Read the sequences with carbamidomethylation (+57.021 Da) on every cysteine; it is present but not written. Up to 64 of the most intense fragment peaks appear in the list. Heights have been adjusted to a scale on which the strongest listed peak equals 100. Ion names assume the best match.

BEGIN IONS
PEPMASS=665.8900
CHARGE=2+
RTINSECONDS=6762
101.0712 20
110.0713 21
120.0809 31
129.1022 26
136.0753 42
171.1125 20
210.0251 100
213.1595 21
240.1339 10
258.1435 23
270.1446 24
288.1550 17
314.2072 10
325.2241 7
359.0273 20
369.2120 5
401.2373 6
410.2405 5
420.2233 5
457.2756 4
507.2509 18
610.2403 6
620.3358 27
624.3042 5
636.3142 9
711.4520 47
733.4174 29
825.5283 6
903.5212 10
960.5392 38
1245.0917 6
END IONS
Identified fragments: 420.2233 -> y4, 507.2509 -> y5 +S, 620.3358 -> y6 +L, 733.4174 -> y7 +I, 903.5212 -> y9 +GI, 960.5392 -> y10 +G, 171.1125 -> b2 +VA, 258.1435 -> b3 +S, 240.1339 -> b3-H2O, 410.2405 -> b5-H2O, 314.2072 -> internal-ILS
Best candidate: VASLGGIILSASSR 99%
Formula: C57H103N17O19
Mass error: +2.9 ppm
Explained intensity: 31%
Backbone bonds with an ion: 8 of 13
Species: Caenorhabditis elegans
Residues whose order the peaks leave open: V1-A2, G6-I7, A11-R14

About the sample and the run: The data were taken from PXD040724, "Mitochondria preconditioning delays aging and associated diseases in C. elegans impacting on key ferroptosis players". Material from Caenorhabditis elegans was analysed. Recorded for this sample: material: whole worms; extract: tryptic digest of worm lysate. enzyme=trypsin. The data come from Q Exactive.